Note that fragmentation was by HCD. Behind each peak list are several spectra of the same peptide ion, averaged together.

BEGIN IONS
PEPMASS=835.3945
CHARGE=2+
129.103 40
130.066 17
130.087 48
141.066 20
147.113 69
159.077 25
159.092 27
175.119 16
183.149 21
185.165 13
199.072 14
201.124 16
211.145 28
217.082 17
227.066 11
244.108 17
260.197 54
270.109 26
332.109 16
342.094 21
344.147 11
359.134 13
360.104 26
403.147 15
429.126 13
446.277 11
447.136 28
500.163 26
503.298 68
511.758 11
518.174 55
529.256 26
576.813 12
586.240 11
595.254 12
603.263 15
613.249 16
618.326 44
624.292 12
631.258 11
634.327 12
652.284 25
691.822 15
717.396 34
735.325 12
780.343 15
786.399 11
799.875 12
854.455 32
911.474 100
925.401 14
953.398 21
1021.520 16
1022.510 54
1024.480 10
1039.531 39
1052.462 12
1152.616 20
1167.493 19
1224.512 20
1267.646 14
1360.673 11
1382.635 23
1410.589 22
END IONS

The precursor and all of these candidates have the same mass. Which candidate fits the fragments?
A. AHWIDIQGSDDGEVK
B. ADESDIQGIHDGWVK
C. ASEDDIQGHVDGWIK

ASEDDIQGHVDGWIK, option C.

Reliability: 0.99
Fragment annotation: y1-H2O+ (129.103); y1-NH3+ (130.087); b2-H2O+ (141.066); y1+ (147.113); b2+ (159.077); immonium W (159.092); internal SE-H2O (199.072); internal SE (217.082); internal GW (244.108); y2+ (260.197); b3-H2O+ (270.109); internal SED (332.109); internal EDD-H2O (342.094); internal DDI (344.147); internal DGW (359.134); internal EDD (360.104); b4+ (403.147); y3+ (446.277); internal SEDD (447.136); b5-H2O+ (500.163); y4+ (503.298); y9-NH3++ (511.758); b5+ (518.174); y10++ (576.813); a6+ (603.263); b6-H2O+ (613.249); y5+ (618.326); b6+ (631.258); y11++ (634.327); y6+ (717.396); y14++ (799.875); y7+ (854.455); y8+ (911.474); a9+ (925.401); b9+ (953.398); y9-H2O+ (1021.520); y9-NH3+ (1022.510); a10+ (1024.480); y9+ (1039.531); b10+ (1052.462); y10+ (1152.616); b11+ (1167.493); b12+ (1224.512); y11+ (1267.646); b13+ (1410.589)